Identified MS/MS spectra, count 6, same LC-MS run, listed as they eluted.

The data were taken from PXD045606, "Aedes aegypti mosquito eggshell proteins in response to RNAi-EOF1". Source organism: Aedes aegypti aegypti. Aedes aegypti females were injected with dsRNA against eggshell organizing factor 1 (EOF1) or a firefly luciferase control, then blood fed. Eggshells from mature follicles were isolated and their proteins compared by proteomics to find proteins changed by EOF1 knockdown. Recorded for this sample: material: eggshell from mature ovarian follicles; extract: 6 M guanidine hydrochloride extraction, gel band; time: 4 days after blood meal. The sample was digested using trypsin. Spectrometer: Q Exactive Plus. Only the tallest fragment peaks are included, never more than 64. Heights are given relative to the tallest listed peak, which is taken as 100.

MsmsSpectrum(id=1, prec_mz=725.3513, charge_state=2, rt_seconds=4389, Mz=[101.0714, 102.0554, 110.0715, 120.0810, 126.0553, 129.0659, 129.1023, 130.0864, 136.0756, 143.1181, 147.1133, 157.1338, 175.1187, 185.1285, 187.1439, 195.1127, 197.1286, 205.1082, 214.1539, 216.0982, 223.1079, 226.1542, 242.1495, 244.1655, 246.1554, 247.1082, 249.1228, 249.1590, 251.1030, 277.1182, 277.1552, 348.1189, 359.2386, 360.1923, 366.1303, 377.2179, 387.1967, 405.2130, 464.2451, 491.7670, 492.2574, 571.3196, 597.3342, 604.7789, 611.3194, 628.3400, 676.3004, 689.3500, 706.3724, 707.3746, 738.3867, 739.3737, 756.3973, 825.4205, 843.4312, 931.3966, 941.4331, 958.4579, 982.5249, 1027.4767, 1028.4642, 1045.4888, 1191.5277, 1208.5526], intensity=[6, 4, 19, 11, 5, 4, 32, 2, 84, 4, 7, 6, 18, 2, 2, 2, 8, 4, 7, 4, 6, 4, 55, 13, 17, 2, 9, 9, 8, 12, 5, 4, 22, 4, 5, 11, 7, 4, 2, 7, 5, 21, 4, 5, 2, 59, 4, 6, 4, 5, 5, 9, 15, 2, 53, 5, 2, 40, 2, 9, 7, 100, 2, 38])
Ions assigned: 175.12 -> y1; 246.16 -> y2; 359.24 -> y3; 571.32 -> y5; 628.34 -> y6; 756.40 -> y7; 843.43 -> y8; 958.46 -> y9; 1045.49 -> y10; 1208.55 -> y11; 604.78 -> y11(2+); 129.07 -> b2; 242.15 -> b3; 405.21 -> b4; 611.32 -> y6-NH3; 738.39 -> y7-H2O; 739.37 -> y7-NH3; 825.42 -> y8-H2O; 941.43 -> y9-NH3; 1027.48 -> y10-H2O; 1028.46 -> y10-NH3; 1191.53 -> y11-NH3; 101.07 -> a2; 214.15 -> a3; 377.22 -> a4; 157.13 -> int. IA-CO; 185.13 -> int. IA; 216.10 -> int. SQ; 223.11 -> int. YS-CO; 249.16 -> int. LY-CO; 251.10 -> int. YS; 277.16 -> int. LY; 348.12 -> int. YSD-H2O; 366.13 -> int. YSD; 136.08 -> immonium Y
Interpretation: AGLYSDSQGPDIAR
Probability: 99%
Other contenders: none in contention
Chemical formula: C61H96N18O23 | Share of listed intensity explained: 77% | Cleavages seen: 11 of 13

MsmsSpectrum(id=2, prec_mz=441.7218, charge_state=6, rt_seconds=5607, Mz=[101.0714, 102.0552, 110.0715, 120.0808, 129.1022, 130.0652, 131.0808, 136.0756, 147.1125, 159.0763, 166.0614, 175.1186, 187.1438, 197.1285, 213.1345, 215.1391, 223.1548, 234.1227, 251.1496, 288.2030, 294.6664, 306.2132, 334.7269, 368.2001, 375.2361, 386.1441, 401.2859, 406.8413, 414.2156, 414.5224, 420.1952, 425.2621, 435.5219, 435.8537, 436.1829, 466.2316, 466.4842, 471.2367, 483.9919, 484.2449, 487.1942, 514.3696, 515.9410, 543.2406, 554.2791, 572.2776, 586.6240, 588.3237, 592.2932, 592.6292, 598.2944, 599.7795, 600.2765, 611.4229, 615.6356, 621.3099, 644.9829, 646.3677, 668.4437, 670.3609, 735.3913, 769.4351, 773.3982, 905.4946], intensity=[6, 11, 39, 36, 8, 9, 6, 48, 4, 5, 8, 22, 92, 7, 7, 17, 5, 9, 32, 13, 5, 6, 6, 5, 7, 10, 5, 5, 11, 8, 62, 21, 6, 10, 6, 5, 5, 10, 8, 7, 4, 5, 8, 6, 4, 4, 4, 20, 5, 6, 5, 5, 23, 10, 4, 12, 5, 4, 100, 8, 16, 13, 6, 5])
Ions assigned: 175.12 -> y1; 288.20 -> y2; 425.26 -> y3; 213.13 -> y3(2+); 588.32 -> y4; 294.67 -> y4(2+); 735.39 -> y5; 368.20 -> y5(2+); 905.49 -> y7; 773.40 -> y12(2+); 515.94 -> y12(3+); 554.28 -> y13(3+); 592.29 -> y14(3+); 621.31 -> y15(3+); 644.98 -> y16(3+); 251.15 -> b2; 414.22 -> b3; 471.24 -> b4; 600.28 -> b5; 223.15 -> a2; 572.28 -> a5; 131.08 -> int. AS-CO; 159.08 -> int. AS; 487.19 -> int. HYGE; 102.06 -> immonium E; 110.07 -> immonium H; 120.08 -> immonium F; 136.08 -> immonium Y; 592.63 -> y14(3+) M+1
Interpretation: LHYGEIASNDHRYPSGLFYHLR
Probability: 99%
Other contenders: none in contention
Chemical formula: C121H173N35O33 | Share of listed intensity explained: 45% | Cleavages seen: 15 of 21

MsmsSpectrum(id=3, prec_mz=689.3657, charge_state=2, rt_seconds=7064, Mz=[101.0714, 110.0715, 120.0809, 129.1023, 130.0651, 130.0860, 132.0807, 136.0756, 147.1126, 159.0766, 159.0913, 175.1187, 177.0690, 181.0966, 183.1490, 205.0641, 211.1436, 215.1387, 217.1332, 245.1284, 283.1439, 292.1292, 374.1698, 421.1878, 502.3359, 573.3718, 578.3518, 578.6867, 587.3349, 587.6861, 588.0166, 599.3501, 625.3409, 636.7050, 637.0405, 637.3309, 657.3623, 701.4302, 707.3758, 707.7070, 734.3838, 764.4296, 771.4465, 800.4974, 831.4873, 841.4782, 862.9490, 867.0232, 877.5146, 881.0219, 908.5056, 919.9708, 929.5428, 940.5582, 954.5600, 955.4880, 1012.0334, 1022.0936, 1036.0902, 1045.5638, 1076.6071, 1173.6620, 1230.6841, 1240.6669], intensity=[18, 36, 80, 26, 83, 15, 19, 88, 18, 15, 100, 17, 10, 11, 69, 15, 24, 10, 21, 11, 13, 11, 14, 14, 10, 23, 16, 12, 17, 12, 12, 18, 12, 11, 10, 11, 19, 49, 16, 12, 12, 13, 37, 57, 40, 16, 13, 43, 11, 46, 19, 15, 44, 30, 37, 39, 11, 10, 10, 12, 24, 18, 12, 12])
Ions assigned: 175.12 -> y1; 502.34 -> y4; 573.37 -> y5; 701.43 -> y6; 800.50 -> y7; 929.54 -> y8; 1076.61 -> y9; 1173.66 -> y10; 587.33 -> y10(2+); 1230.68 -> y11; 205.06 -> b2; 177.07 -> a2; 657.36 -> precursor-CH4SO(2+); 374.17 -> int. PFE; 101.07 -> immonium Q; 120.08 -> immonium F
Interpretation: M(ox)GPFEVQATLLR
Probability: 99%
Other contenders: none in contention
Chemical formula: C61H100N16O18S | Share of listed intensity explained: 27% | Cleavages seen: 9 of 11

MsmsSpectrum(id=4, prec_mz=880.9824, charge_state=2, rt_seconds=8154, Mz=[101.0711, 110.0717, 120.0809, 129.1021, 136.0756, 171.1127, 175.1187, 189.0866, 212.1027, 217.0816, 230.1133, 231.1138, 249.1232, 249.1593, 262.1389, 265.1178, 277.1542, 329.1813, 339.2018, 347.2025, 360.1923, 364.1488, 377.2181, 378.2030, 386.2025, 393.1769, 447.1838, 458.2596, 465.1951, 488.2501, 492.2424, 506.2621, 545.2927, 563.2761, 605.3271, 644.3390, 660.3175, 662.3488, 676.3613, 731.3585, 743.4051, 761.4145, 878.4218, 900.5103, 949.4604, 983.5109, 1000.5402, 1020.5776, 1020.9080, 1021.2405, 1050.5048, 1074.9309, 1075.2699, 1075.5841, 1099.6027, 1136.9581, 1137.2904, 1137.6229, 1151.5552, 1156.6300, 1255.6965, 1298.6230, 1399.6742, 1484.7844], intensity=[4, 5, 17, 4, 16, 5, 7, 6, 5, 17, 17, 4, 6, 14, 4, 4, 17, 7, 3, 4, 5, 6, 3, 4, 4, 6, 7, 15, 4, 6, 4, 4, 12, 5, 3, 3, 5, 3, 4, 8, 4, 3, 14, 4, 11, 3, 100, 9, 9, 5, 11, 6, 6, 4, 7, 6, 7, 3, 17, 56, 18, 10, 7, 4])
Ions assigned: 175.12 -> y1; 347.20 -> y3; 563.28 -> y5; 676.36 -> y6; 1000.54 -> y9; 1099.60 -> y10; 1156.63 -> y11; 1255.70 -> y12; 277.15 -> b2; 378.20 -> b3; 506.26 -> b4; 605.33 -> b5; 662.35 -> b6; 761.41 -> b7; 983.51 -> y9-NH3; 360.19 -> b3-H2O; 488.25 -> b4-H2O; 644.34 -> b6-H2O; 743.41 -> b7-H2O; 249.16 -> a2; 212.10 -> int. PN; 230.11 -> int. TQ; 265.12 -> int. YT; 329.18 -> int. TQV; 386.20 -> int. TQVG; 393.18 -> int. YTQ; 492.24 -> int. YTQV; 101.07 -> immonium Q; 136.08 -> immonium Y
Interpretation: LYTQVGVPNLLSEATR
Probability: 99%
Other contenders: none in contention
Chemical formula: C78H129N21O25 | Share of listed intensity explained: 56% | Cleavages seen: 10 of 15 | Source protein: AAEL000344-PA (AaeL_AAEL000344, A0A1S4EVK5)
Probable second peptide in the scan: SEFTFTTAFADSPVDK (2+), giving 217.08 -> b2; 262.14 -> y2; 364.15 -> b3; 458.26 -> y4; 465.20 -> b4; 545.29 -> y5; 660.32 -> y6; 731.36 -> y7; 878.42 -> y8; 949.46 -> y9; 1050.50 -> y10; 1151.56 -> y11; 1298.62 -> y12; 1399.67 -> y13

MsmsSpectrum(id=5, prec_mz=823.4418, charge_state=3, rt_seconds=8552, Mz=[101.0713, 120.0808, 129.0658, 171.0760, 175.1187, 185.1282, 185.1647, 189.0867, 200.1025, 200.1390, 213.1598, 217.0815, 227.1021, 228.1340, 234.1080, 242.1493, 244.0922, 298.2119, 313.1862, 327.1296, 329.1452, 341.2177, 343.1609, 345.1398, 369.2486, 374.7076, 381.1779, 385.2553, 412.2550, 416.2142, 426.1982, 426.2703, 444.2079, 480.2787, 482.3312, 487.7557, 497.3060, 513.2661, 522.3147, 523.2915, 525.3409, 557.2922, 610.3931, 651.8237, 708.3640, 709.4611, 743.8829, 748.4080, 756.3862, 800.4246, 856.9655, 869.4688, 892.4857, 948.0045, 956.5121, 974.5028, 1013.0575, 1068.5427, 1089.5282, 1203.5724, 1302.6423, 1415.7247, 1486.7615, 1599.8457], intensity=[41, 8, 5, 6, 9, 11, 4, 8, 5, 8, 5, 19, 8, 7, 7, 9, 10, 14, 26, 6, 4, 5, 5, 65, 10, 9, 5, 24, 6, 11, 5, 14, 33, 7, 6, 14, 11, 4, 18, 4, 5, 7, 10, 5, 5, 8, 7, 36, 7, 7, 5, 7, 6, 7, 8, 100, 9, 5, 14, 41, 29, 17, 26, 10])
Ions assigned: 175.12 -> y1; 385.26 -> y3; 522.31 -> y4; 748.41 -> y6; 374.71 -> y6(2+); 974.50 -> y8; 487.76 -> y8(2+); 1089.53 -> y9; 1203.57 -> y10; 1302.64 -> y11; 651.82 -> y11(2+); 1415.72 -> y12; 708.36 -> y12(2+); 1486.76 -> y13; 743.88 -> y13(2+); 1599.85 -> y14; 800.42 -> y14(2+); 856.97 -> y15(2+); 892.49 -> y16(2+); 956.51 -> y17(2+); 1013.06 -> y18(2+); 217.08 -> b2; 345.14 -> b3; 444.21 -> b4; 557.29 -> b5; 756.39 -> b7; 869.47 -> b8; 948.00 -> y17-NH3(2+); 327.13 -> b3-H2O; 426.20 -> b4-H2O; 189.09 -> a2; 416.21 -> a4; 185.13 -> int. AL; 185.16 -> int. VI-CO; 200.10 -> int. QA; 200.14 -> int. QV-CO; 213.16 -> int. VI; 227.10 -> int. PE; 228.13 -> int. QV; 242.15 -> int. IQ; 244.09 -> int. DQ; 298.21 -> int. ALI; 313.19 -> int. IQA; 329.15 -> int. VND; 341.22 -> int. QVI; 343.16 -> int. DQV; 369.25 -> int. ALIA; 412.26 -> int. VIQA; 426.27 -> int. IQAL; 101.07 -> immonium Q
Interpretation: TDQVIQALIALVNDPEPEHPLR
Probability: 99%
Other contenders: none in contention
Chemical formula: C109H178N30O35 | Share of listed intensity explained: 89% | Cleavages seen: 17 of 21 | Source protein: Ubiquitin-conjugating enzyme E2-18 kDa (5570014, Q17PZ8)

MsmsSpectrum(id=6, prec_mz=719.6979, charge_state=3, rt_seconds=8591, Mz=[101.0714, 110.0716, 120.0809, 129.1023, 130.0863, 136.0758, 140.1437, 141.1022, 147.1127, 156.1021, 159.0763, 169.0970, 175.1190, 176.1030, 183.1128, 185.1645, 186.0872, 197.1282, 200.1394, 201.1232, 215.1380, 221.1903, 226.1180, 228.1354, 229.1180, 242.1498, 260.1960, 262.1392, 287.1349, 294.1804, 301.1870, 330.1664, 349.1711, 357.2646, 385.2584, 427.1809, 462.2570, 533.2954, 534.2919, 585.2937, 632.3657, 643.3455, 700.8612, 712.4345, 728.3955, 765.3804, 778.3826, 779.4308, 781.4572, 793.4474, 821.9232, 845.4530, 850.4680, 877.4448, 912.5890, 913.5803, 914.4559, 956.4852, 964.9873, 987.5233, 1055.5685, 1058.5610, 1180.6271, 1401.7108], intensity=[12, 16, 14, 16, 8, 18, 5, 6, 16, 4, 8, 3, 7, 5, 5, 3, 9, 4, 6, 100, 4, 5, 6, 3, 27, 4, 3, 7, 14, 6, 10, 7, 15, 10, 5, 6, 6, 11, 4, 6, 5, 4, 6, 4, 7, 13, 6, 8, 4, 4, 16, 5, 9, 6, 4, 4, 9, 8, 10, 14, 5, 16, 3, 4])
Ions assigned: 147.11 -> y1; 262.14 -> y2; 349.17 -> y3; 462.26 -> y4; 533.30 -> y5; 632.37 -> y6; 779.43 -> y7; 850.47 -> y8; 987.52 -> y9; 1058.56 -> y10; 643.35 -> y12(2+); 700.86 -> y13(2+); 765.38 -> y14(2+); 821.92 -> y15(2+); 914.46 -> y17(2+); 964.99 -> y18(2+); 229.12 -> b2; 330.17 -> b3; 129.10 -> y1-H2O; 130.09 -> y1-NH3; 877.44 -> y16-NH3(2+); 956.49 -> y18-NH3(2+); 201.12 -> a2; 159.08 -> int. TG; 186.09 -> int. GQ; 197.13 -> int. IT-H2O; 200.14 -> int. NI-CO; 215.14 -> int. IT; 228.14 -> int. NI; 242.15 -> int. QL; 287.13 -> int. TGQ; 101.07 -> immonium Q; 110.07 -> immonium H; 120.08 -> immonium F
Interpretation: DITGQLEDNIAHAFVALSDK
Probability: 99%
Other contenders: none in contention
Chemical formula: C94H149N25O33 | Share of listed intensity explained: 72% | Cleavages seen: 16 of 19